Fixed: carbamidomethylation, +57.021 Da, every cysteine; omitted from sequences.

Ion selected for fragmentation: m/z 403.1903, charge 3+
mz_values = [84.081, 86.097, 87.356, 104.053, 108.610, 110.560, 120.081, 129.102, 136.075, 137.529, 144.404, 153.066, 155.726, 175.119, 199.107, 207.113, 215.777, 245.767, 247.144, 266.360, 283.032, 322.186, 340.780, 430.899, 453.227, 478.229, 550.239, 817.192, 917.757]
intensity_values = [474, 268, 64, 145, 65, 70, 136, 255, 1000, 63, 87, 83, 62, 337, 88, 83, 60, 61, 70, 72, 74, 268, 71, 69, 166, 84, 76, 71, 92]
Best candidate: KYADYNMFR (confidence 0.99)
Mods: none
Error: -0.1 ppm
Matched intensity: 60%
Bonds covered: 4 of 8
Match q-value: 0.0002
Taxon: Sparus aurata
Observed mass: 1206.549 Da
Residues the ladder does not order: K1-D4, Y5-N6
Peak identities: 136.075: immonium Y; 84.081: immonium K-NH3; 175.119: y1; 322.186: y2; 453.227: y3; 104.053: immonium M; 120.081: immonium F; 478.229: b4; 550.239: y4-NH3

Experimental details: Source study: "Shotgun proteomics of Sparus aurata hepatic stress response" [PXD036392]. Source species: Sparus aurata. Conditions of this sample: material: liver; trial: overcrowding; time: 54 days. The digesting enzyme was trypsin. Source instrument: Q Exactive.